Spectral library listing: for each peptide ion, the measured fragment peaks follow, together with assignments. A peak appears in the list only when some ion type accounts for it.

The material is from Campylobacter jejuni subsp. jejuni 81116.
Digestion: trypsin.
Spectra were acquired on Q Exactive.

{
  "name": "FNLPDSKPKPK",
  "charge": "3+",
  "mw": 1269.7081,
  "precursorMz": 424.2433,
  "ms2": [[896.519, 13, "y8"], [799.466, 10, "y7"], [684.440, 8, "y6"], [653.358, 3, "internal PDSKPK"], [505.301, 8, "y9++"], [469.313, 17, "y4"], [448.764, 21, "y8++"], [439.758, 6, "y8-H2O++"], [428.211, 4, "internal PDSK"], [342.726, 2, "y6++"], [262.119, 16, "b2"], [226.153, 22, "y2-H2O"], [129.101, 55, "y1-H2O"], [120.081, 100, "imm. F"]]
}
Conf.: near certain, 99%

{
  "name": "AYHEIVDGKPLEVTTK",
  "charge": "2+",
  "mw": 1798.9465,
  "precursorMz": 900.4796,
  "ms2": [[1299.748, 20, "y12"], [1186.668, 39, "y11"], [1087.600, 49, "y10"], [972.573, 31, "y9"], [828.390, 10, "b7"], [787.456, 42, "y7"], [783.429, 31, "y14++"], [713.359, 23, "b6"], [614.293, 42, "b5"], [586.298, 7, "a5"], [577.319, 6, "y5"], [501.209, 88, "b4"], [479.261, 6, "internal HEIV"], [473.216, 12, "a4"], [448.275, 11, "y4"], [439.253, 8, "internal PLEV"], [430.172, 9, "internal YHE"], [400.218, 5, "internal VDGK"], [380.194, 17, "internal HEI"], [372.167, 71, "b3"], [362.181, 14, "internal HEI-H2O"], [354.156, 27, "b3-H2O"], [349.208, 21, "y3"], [340.187, 23, "internal PLE"], [301.150, 8, "internal DGK"], [267.108, 38, "internal HE"], [239.114, 10, "internal HE-CO"], [230.151, 4, "y2-H2O"], [211.144, 14, "internal PL"], [207.112, 6, "a2"], [201.123, 4, "internal VT"], [147.113, 18, "y1"], [136.076, 17, "imm. Y"], [129.102, 34, "y1-H2O"], [110.072, 100, "imm. H"]]
}
Conf.: near certain, 99%

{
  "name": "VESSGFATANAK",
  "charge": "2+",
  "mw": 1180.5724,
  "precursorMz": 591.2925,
  "ms2": [[1082.504, 8, "y11"], [953.468, 52, "y10"], [866.438, 19, "y9"], [779.406, 21, "y8"], [722.382, 12, "y7"], [582.776, 13, "parent-NH3++"], [575.316, 32, "y6"], [504.278, 24, "y5"], [403.231, 14, "y4"], [358.171, 7, "internal ATAN"], [332.192, 23, "y3"], [298.136, 8, "b3-H2O"], [292.130, 6, "internal SGF"], [244.129, 15, "internal ATA"], [229.121, 58, "b2"], [201.121, 100, "a2"], [120.082, 34, "imm. F"], [102.055, 37, "imm. E"]]
}
Conf.: near certain, 99%